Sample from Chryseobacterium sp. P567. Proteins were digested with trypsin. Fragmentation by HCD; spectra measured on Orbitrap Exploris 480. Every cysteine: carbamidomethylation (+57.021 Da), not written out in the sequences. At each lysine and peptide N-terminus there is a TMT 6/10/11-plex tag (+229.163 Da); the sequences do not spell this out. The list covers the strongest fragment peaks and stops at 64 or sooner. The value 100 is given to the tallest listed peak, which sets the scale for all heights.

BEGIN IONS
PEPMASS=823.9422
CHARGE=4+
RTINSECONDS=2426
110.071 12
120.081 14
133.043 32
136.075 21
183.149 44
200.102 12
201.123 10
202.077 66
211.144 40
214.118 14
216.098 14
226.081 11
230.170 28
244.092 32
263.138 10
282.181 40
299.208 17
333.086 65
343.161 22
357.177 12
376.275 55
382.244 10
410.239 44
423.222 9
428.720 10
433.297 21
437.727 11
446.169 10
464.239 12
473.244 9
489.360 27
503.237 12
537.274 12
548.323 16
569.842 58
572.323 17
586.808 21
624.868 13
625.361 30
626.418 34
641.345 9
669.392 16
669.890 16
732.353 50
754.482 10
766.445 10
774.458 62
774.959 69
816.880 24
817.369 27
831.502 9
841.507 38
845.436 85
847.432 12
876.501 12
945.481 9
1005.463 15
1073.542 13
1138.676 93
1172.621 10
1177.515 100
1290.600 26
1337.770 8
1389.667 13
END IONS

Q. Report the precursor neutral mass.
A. That works out to 3291.740 Da: (m/z − 1.00728) × 4.

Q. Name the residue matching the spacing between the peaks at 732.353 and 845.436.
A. Gap: 113.083 | Match: leucine or isoleucine (L/I) | Residue mass: 113.084

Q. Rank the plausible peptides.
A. VNECICGDIVNELPLAQPTVSQHLK, secure, 99%

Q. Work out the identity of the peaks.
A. y1 (376.275); y2 (489.360); y3 (626.418); y4 (754.482); y5 (841.507); y8 (1138.676); y8++ (569.842); y10 (1337.770); y10++ (669.392); y12++ (774.458); b3 (572.323); b4 (732.353); b5 (845.436); b6 (1005.463); b8 (1177.515); b9 (1290.600); b10 (1389.667); y9-H2O++ (624.868); y9-NH3++ (625.361); internal-LP-CO (183.149); internal-AQ (200.102); internal-TV (201.123); internal-LP (211.144); internal-VN (214.118); internal-SQ (216.098); internal-NE-H2O (226.081); internal-NE (244.092); internal-PLA (282.181); internal-CGD (333.086); internal-VNE (343.161); internal-NEL (357.177); internal-PLAQ (410.239); internal-ICGD (446.169); immonium H (110.071); immonium C(cam) (133.043); cleaved tag (230.170); y10++ isotope (669.890); y12++ isotope (774.959)

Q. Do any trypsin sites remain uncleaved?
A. No, none.